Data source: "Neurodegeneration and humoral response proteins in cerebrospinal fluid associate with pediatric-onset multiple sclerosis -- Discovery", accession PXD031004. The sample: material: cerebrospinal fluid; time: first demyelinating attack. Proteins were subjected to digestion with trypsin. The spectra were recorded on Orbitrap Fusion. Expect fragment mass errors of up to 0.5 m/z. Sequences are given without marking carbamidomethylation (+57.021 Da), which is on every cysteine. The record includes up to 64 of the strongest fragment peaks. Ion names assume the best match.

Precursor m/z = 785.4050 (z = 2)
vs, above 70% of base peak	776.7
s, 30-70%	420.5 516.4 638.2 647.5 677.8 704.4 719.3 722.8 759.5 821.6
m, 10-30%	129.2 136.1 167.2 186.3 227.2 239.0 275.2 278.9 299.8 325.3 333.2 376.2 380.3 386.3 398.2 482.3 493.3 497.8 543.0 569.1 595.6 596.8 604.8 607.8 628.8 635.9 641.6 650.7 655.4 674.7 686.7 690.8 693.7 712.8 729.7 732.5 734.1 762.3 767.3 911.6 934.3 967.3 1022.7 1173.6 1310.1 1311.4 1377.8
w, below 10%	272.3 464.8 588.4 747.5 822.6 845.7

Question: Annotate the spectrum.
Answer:
| m/z | ion |
|---|---|
| 272.3 | y2 |
| 380.3 | b3-H2O |
| 386.3 | y3 |
| 398.2 | b3 |
| 655.4 | y11++ |
| 722.8 | y6 |
| 776.7 | p-H2O++ |
| 821.6 | y7 |
| 822.6 | y7 13C |
| 934.3 | y8 |
| 967.3 | b8-H2O |

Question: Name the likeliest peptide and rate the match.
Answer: YPHTHLVHQANPR [99%]

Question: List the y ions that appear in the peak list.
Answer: y2, y3, y6, y7, y8 and y11.

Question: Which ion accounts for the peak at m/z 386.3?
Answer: m/z 386.3: y3, the last 3 residues (NPR), charge 1+.

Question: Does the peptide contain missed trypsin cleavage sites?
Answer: Missed sites: 0.

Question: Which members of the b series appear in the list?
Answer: b3.